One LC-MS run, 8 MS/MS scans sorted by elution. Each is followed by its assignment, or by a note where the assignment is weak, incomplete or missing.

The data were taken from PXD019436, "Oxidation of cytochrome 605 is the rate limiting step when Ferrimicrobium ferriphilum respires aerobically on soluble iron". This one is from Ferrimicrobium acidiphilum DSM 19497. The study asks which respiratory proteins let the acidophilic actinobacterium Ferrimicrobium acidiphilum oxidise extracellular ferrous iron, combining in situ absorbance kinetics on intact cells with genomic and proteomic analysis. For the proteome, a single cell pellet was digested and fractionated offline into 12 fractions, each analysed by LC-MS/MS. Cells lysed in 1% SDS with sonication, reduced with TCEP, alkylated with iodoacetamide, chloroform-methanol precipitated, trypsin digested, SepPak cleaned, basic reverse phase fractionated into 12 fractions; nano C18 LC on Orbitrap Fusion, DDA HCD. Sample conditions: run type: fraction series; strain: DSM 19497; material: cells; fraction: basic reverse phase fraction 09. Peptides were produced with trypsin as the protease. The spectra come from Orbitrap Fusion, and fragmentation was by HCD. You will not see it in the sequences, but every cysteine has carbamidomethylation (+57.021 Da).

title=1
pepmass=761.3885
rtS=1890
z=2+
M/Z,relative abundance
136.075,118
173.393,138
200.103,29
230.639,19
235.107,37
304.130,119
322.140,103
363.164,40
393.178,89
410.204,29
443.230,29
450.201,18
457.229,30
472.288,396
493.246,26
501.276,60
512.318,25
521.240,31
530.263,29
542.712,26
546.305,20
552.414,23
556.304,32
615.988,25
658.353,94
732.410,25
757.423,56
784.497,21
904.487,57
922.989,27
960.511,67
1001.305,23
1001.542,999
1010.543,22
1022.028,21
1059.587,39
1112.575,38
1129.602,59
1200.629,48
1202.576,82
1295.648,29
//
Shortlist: {"ASYAQPFVADPSLR": "high, 99%"}
Mods: none
Theoretical neutral mass: 1520.7623 Da
Mass error: +0.1 ppm
Labelled peaks: y4 = 472.288; y6 = 658.353; y7 = 757.423; y8 = 904.487; y9 = 1001.542; y9++ = 501.276; y10 = 1129.602; y11 = 1200.629; b3 = 322.140; b4 = 393.178; b5 = 521.240; y10-NH3 = 1112.575; y10-H2O++ = 556.304; b3-H2O = 304.130; int AQ = 200.103; int YA = 235.107; int YAQ = 363.164; int SYAQ = 450.201; int PFVAD = 530.263; imm(Y) = 136.075

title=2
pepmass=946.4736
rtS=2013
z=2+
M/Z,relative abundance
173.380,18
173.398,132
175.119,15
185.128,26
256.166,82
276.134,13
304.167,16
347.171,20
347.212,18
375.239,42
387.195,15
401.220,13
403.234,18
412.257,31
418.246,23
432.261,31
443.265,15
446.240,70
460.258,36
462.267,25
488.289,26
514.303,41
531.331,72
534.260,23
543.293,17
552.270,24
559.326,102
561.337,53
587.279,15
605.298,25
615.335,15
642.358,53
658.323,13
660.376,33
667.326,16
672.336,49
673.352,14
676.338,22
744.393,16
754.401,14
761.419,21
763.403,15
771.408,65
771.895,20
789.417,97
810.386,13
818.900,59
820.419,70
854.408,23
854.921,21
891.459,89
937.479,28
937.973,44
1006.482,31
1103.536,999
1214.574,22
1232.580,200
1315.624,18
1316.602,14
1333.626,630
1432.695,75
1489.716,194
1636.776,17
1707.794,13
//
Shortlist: {"LAAFGVTEPDAGSDVSSLR": "high, 99%"}
Mods: none
Theoretical neutral mass: 1890.9323 Da
Mass error: +0.2 ppm
Labelled peaks: y1 = 175.119; y3 = 375.239; y4 = 462.267; y5 = 561.337; y7 = 763.403; y8 = 820.419; y9 = 891.459; y10 = 1006.482; y11 = 1103.536; y11++ = 552.270; y12 = 1232.580; y13 = 1333.626; y13++ = 667.326; y14 = 1432.695; y15 = 1489.716; y16 = 1636.776; y16++ = 818.900; y17 = 1707.794; y17++ = 854.408; b2 = 185.128; b3 = 256.166; b4 = 403.234; b5 = 460.258; b6 = 559.326; b7 = 660.376; b8 = 789.417; y12-H2O = 1214.574; y13-H2O = 1315.624; y13-NH3 = 1316.602; y16-NH3++ = 810.386; b7-H2O = 642.358; b8-H2O = 771.408; a5 = 432.261; a6 = 531.331; a8 = 761.419; precursor-H2O++ = 937.479; precursor-NH3++ = 937.973; int AFG = 276.134; int FGV = 304.167; int AAFG = 347.171

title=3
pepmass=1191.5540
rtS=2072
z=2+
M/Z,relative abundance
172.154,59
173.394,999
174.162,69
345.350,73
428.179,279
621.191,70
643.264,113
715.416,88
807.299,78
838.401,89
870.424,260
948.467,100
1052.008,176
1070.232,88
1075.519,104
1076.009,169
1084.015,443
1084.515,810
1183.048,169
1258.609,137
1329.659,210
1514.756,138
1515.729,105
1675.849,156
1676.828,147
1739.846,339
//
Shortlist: {"TNPNTDPQGQAFYEM(ox)VELGVR": "fairly high, 90%"}
Mods: oxidation on M15
Theoretical neutral mass: 2381.0958 Da
Mass error: -1.0 ppm
Labelled peaks: y8 = 948.467; y10 = 1258.609; y11 = 1329.659; y13 = 1514.756; y15 = 1739.846; y15++ = 870.424; y19++ = 1084.015; b6 = 643.264; y15-CH4SO = 1675.849; y19-CH4SO++ = 1052.008; precursor-NH3++ = 1183.048; int PNTD = 428.179; y19++ 13C = 1084.515

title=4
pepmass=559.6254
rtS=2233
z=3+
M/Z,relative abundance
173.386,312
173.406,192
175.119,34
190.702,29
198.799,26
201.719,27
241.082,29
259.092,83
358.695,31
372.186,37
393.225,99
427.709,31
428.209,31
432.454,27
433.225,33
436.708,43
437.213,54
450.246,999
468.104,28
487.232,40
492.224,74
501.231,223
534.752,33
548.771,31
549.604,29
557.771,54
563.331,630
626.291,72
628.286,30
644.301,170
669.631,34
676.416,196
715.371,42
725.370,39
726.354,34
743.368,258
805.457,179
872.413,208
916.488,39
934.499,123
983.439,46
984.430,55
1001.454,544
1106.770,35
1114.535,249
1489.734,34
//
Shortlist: {"QREETVEELLGFAR": "high, 99%"}
Mods: none
Theoretical neutral mass: 1675.8529 Da
Mass error: +0.8 ppm
Labelled peaks: y1 = 175.119; y3 = 393.225; y4 = 450.246; y5 = 563.331; y6 = 676.416; y7 = 805.457; y8 = 934.499; b5 = 644.301; b6 = 743.368; b6++ = 372.186; b7 = 872.413; b7++ = 436.708; b8 = 1001.454; b8++ = 501.231; b9 = 1114.535; b9++ = 557.771; y8-H2O = 916.488; b5-H2O = 626.291; b8-H2O = 983.439; b8-NH3 = 984.430; b8-H2O++ = 492.224; b9-H2O++ = 548.771; a6 = 715.371; int EE-H2O = 241.082; int EE = 259.092

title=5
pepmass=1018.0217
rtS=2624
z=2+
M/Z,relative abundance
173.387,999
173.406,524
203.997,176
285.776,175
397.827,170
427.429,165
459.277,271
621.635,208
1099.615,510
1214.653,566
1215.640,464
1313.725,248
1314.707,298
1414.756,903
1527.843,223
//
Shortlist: {"YGGTEITVDGEDLLILNGR": "fairly high, 90%"}
Mods: none
Theoretical neutral mass: 2034.0269 Da
Mass error: +0.9 ppm
Labelled peaks: y10 = 1099.615; y11 = 1214.653; y12 = 1313.725; y13 = 1414.756; y14 = 1527.843

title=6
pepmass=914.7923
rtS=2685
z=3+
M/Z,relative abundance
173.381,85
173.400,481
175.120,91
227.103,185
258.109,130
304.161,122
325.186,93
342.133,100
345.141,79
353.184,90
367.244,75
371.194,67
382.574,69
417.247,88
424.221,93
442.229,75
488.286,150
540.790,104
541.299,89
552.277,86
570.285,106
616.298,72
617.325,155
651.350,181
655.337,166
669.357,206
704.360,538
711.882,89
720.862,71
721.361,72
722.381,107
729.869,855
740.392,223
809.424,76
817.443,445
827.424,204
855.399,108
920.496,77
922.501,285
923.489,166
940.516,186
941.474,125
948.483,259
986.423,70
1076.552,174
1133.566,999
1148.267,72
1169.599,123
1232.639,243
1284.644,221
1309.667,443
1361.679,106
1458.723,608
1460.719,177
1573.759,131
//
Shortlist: {"EQIAQVASISAADPEVGQMISEAIER": "high, 99%"}
Mods: none
Theoretical neutral mass: 2741.3542 Da
Mass error: +0.3 ppm
Labelled peaks: y1 = 175.120; y2 = 304.161; y3 = 417.247; y4 = 488.286; y5 = 617.325; y6 = 704.360; y7 = 817.443; y8 = 948.483; y9 = 1076.552; y10 = 1133.566; y11 = 1232.639; y12 = 1361.679; y13 = 1458.723; y13++ = 729.869; y14 = 1573.759; b2 = 258.109; b3 = 371.194; b4 = 442.229; b5 = 570.285; b6 = 669.357; b7 = 740.392; b8 = 827.424; b9 = 940.516; b12 = 1169.599; b13 = 1284.644; y13-H2O++ = 720.862; y13-NH3++ = 721.361; b3-H2O = 353.184; b4-H2O = 424.221; b5-H2O = 552.277; b6-H2O = 651.350; b7-H2O = 722.381; b8-H2O = 809.424; b9-H2O = 922.501; b9-NH3 = 923.489; int PE = 227.103; int DPE = 342.133; int SAAD = 345.141

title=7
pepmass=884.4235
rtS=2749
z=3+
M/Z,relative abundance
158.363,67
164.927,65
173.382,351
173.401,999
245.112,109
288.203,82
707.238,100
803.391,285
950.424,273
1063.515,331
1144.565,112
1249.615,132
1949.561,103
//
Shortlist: {"VTVEQASIADEVCSVLM(ox)GDDVELR": "low, 60%"}
Labelled peaks: y2 = 288.203; y7 = 803.391; y8 = 950.424; y9 = 1063.515; y11 = 1249.615; y10-H2O = 1144.565

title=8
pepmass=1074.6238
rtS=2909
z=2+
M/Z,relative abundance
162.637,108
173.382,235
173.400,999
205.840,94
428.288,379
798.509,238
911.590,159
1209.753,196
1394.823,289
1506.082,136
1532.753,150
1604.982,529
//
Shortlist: {"ASALSNPINANALLGSILPALK": "fairly high, 90%"}
Mods: none
Theoretical neutral mass: 2147.2314 Da
Mass error: +0.8 ppm
Labelled peaks: y4 = 428.288; y8 = 798.509; y9 = 911.590; y12 = 1209.753; y14 = 1394.823; y16 = 1604.982